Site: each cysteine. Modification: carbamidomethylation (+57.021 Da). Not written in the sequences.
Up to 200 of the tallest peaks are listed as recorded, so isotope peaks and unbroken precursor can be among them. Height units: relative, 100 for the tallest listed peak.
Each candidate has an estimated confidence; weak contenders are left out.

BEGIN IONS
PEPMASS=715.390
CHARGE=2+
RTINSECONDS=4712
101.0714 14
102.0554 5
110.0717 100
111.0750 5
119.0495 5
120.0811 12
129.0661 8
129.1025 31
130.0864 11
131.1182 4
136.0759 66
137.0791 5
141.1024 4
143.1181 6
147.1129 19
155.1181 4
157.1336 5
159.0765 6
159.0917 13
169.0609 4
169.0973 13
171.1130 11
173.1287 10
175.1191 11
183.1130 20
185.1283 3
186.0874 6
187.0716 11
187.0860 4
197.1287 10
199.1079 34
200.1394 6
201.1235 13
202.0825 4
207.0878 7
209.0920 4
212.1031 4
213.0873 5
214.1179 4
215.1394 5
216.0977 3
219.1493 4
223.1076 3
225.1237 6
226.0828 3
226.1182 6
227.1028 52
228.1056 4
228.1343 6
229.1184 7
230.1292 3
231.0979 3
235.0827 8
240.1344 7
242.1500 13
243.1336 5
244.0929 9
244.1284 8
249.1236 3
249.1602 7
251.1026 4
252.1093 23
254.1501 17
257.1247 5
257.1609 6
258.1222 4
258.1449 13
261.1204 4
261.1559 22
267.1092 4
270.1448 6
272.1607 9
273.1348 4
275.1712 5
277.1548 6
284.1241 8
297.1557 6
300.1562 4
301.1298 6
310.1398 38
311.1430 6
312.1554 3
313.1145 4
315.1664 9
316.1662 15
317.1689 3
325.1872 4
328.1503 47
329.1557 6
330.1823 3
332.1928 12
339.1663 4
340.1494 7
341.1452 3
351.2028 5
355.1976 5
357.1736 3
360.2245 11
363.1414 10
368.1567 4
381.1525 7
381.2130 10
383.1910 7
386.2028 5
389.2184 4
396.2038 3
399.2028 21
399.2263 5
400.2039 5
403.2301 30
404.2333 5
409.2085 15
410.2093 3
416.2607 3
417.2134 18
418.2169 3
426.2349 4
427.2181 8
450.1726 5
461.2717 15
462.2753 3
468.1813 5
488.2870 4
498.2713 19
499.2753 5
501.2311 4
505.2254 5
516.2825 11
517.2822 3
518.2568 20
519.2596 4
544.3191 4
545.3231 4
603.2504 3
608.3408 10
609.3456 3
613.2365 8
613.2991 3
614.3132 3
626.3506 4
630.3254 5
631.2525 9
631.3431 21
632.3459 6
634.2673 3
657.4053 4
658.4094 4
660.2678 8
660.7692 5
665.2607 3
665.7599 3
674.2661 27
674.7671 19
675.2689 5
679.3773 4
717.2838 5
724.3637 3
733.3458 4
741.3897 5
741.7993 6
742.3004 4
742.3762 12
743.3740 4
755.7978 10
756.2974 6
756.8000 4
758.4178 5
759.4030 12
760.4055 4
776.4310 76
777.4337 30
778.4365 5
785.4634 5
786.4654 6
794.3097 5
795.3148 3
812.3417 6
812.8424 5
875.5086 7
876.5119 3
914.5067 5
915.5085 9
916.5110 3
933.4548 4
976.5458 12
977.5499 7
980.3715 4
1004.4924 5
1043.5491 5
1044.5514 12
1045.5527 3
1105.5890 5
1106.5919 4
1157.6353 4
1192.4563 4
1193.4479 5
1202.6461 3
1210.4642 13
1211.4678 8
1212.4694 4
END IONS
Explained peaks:
147.11: y1 +K
261.16: y2 +N
360.22: y3 +V
461.27: y4 +T
608.34: y5 +F
679.38: y6 +A
776.43: y7 +P
976.55: y9 +TV
1105.59: y10 +E
1202.65: y11 +P
228.13: b3 +GGL
325.19: b4 +P
129.10: y1-18
130.09: y1-17
244.13: y2-17
758.42: y7-18
759.40: y7-17
200.14: a3
102.06: Imm-E
120.08: Imm-F
462.28: y4 isotope
609.35: y5 isotope
760.41: y7-17 isotope
777.43: y7 isotope
778.44: y7 2nd isotope
977.55: y9 isotope
1106.59: y10 isotope
Putative peptide: GGLPETVPAFTVNK
Posterior probability: 99%
Mods: none; Chemical formula: C65H104N16O20; Matched intensity: 18%; Taxon: Staphylococcus aureus; Order not shown by the fragments: G1-L3, T6-V7
Likely also present: VAAWASIVENEDK, 2+, precursor 716.36. Ions: b2 171.11, b3 242.15, y4 505.23, y5 634.27, y8 933.45, y9 1004.49

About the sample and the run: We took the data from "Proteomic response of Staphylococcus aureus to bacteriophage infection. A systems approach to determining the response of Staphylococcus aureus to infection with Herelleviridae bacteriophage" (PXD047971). Sample: Staphylococcus aureus. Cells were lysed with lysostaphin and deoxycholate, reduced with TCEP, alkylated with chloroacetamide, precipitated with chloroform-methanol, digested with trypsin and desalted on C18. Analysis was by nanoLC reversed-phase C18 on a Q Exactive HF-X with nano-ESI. Sample details: strain: SA191REV (sequence type 239); material: cells; medium: LB. Protein digestion was performed with trypsin.